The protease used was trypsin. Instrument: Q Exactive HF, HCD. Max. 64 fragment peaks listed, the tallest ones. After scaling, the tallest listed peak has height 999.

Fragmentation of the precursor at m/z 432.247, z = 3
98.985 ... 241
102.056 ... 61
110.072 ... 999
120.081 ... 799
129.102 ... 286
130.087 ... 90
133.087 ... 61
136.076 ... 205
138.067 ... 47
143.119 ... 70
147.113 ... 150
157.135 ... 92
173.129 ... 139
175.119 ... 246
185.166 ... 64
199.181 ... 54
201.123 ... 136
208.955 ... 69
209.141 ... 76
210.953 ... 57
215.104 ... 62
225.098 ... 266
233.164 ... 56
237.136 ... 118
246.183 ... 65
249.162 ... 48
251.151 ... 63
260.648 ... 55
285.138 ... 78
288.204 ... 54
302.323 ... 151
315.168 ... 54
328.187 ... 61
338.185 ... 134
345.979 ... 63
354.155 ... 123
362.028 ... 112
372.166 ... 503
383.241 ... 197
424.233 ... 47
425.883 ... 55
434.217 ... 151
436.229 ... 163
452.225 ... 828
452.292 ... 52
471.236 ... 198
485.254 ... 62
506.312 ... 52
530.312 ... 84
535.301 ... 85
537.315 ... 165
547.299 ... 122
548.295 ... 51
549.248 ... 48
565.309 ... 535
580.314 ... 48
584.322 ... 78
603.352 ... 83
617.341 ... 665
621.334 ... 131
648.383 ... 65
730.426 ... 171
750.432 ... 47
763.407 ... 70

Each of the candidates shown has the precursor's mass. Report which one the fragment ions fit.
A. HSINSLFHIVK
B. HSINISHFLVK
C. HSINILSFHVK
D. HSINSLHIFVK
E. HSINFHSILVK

C. Counting the matched b and y ions gives 5 for A, 7 for B, 10 for C, 5 for D and 5 for E.

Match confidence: almost certain
Annotation: 147.113: y1; 246.183: y2; 383.241: y3; 530.312: y4; 617.341: y5; 730.426: y6; 225.098: b2; 338.185: b3; 452.225: b4; 565.309: b5; 129.102: y1-18; 130.087: y1-17; 434.217: b4-18; 547.299: b5-18; 424.233: a4; 537.315: a5; 173.129: internal SI-28; 201.123: internal SI; 209.141: internal HV-28; 237.136: internal HV; 315.168: internal SIN; 354.155: internal SFH-18; 372.166: internal SFH; 471.236: internal SFHV; 485.254: internal LSFH; 110.072: H immonium; 120.081: F immonium